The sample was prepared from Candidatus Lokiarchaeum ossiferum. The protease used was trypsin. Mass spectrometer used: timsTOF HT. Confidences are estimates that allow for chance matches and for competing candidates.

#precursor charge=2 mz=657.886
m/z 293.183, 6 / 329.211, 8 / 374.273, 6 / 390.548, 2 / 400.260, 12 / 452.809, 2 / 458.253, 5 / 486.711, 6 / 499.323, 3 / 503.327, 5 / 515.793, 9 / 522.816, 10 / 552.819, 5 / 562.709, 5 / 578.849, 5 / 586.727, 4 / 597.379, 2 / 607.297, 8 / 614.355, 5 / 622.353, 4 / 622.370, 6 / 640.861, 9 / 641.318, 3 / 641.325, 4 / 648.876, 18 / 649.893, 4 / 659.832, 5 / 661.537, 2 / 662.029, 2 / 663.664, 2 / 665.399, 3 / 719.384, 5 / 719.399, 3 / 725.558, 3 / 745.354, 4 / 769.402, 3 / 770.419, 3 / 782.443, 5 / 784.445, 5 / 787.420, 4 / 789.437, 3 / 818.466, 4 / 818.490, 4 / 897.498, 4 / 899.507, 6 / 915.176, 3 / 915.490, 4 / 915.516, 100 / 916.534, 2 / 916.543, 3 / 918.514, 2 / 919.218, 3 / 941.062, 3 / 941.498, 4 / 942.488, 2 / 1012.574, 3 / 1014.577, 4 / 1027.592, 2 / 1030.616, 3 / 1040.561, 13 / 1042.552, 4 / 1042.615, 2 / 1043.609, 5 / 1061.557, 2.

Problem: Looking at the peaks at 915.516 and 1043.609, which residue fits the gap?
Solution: The gap is 128.093, which matches lysine (K), residue mass 128.095.

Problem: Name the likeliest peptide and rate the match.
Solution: ASLKPVSEEVKK, probability 99%

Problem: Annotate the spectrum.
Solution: y3 374.273; b4 400.260; y8(2+) 458.253; y4 503.327; y10(2+) 578.849; y5-18 614.355; y11(2+) 622.370; int. PVSEEV 641.318; prec-18(2+) 648.876; b7-18 665.399; y6 719.399; y7 818.466; y8-18 897.498; y8 915.516; b9 941.498; a10 1012.574; b10 1040.561; y9 1043.609

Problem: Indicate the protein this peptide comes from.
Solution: Uncharacterized protein (NEF87_004051, A0ABY6HWK5), residues 308 to 319.

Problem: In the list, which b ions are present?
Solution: b4, b9 and b10.